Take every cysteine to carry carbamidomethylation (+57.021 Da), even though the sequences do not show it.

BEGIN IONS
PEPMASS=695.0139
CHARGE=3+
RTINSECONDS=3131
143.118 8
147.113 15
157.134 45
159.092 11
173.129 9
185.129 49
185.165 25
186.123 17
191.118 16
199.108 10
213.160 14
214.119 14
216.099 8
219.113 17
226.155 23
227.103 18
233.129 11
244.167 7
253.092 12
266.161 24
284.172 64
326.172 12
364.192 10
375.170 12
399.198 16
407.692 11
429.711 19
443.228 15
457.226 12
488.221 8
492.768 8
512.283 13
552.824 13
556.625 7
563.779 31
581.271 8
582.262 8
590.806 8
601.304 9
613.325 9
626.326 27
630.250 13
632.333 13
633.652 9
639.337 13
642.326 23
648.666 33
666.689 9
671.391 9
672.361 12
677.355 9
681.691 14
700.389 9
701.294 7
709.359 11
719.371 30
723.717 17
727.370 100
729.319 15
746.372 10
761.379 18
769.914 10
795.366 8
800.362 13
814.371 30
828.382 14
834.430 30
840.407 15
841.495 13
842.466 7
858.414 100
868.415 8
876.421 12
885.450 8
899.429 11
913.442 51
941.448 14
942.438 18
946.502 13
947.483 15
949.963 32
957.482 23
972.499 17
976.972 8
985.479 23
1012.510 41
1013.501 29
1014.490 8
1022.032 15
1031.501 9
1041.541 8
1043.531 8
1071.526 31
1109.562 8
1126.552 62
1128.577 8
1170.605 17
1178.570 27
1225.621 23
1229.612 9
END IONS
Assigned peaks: 147.11: y1 +K | 284.17: y2 +H | 399.20: y3 +D | 512.28: y4 +L | 626.33: y5 +N | 727.37: y6 +T | 364.19: y6^2+ | 858.41: y7 +M | 429.71: y7^2+ | 957.48: y8 +V | 1071.53: y9 +N | 1170.61: y10 +V | 761.38: y13^2+ +HDV | 876.42: y15^2+ +TE | 949.96: y16^2+ +F | 985.48: y17^2+ +A | 185.13: b2 +IA | 814.37: b7 | 407.69: b7^2+ | 913.44: b8 +V | 457.23: b8^2+ | 1012.51: b9 +V | 1126.55: b10 +N | 563.78: b10^2+ | 1225.62: b11 +V | 266.16: y2-H2O | 709.36: y6-H2O | 840.41: y7-H2O | 941.45: y16-NH3^2+ | 976.97: y17-NH3^2+ | 157.13: a2 | 885.45: a8 | 186.12: internal VN-CO | 191.12: internal AF-CO | 214.12: internal VN | 216.10: internal TN | 219.11: internal AF | 253.09: internal HD
Proposed sequence: IAFTEHDVVNVMTNLDHK
Confidence: high
PTMs: none
Calculated monoisotopic mass: 2082.0204 Da
Precursor mass error: -0.3 ppm
Share of listed intensity explained: 56%
Bonds covered: 15 of 17
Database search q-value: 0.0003
Organism: Psylliodes chrysocephalus

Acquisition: Sample organism: Psylliodes chrysocephalus. Conditions of this sample: material: whole body, adult females (pool of 4). Protein digestion was performed with trypsin. Acquisition: HCD on Q Exactive.